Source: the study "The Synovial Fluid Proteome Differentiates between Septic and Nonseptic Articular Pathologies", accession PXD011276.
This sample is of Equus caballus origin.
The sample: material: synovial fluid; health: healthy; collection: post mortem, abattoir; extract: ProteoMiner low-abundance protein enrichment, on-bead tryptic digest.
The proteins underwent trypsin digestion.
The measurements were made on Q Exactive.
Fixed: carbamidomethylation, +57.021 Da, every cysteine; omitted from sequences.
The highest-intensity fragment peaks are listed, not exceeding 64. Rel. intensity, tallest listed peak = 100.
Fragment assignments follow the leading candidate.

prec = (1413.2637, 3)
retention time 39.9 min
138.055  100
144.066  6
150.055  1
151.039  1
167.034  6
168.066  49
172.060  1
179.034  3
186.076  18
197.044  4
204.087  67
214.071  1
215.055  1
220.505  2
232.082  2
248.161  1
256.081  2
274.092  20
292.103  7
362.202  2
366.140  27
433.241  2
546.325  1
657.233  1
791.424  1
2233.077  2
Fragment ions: nothing assigned
Best candidate: no reliable match
Measured neutral mass: 4236.769 Da